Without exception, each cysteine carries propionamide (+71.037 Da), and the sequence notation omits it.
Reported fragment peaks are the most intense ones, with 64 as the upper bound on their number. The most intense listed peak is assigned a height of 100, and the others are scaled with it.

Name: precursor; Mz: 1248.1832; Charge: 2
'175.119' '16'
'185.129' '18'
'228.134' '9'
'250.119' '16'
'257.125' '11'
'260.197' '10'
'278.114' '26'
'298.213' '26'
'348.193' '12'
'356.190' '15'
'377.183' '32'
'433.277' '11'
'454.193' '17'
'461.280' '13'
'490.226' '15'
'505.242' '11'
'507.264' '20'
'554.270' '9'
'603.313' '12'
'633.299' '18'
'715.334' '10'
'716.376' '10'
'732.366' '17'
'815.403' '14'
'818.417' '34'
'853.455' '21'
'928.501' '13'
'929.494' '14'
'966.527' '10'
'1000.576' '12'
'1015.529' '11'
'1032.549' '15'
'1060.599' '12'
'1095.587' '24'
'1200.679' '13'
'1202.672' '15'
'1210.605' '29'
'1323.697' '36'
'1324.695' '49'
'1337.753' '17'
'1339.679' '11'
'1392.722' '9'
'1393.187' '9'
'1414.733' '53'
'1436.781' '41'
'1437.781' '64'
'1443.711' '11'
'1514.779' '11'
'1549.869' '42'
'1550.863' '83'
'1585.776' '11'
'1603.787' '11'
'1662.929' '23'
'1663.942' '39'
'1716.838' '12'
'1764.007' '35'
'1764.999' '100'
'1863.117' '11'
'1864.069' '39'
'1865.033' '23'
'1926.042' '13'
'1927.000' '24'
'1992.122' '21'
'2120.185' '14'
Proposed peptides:
1. NYVQQVTILIIDEIHLLGEER: near certain
Modifications: none; Molecular formula: C112H183N29O35; Calculated mass: 2494.3431 Da; Mass error: +3.5 ppm; Protein: Activating signal cointegrator 1 complex subunit 3 (ASCC3, Q8N3C0); Position in protein: 1442-1462; Organism: Homo sapiens
Ion assignments:
ion	m/z
y1	175.119
a2	250.119
b2	278.114
b3	377.183
y4	490.226
b4	505.242
y5	603.313
b5	633.299
b6-17	715.334
b6	732.366
b7-18	815.403
y7	853.455
b8-18	928.501
y8	966.527
y9	1095.587
y10	1210.605
y11	1323.697
y11 M+1	1324.695
y12	1436.781
y12 M+1	1437.781
y13	1549.869
y14	1662.929
y14 M+1	1663.942
y15	1764.007

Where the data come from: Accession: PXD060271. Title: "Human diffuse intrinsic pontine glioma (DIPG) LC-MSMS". The sample was sourced from Homo sapiens. The proteins were cleaved with trypsin. These are HCD spectra acquired on Q Exactive HF.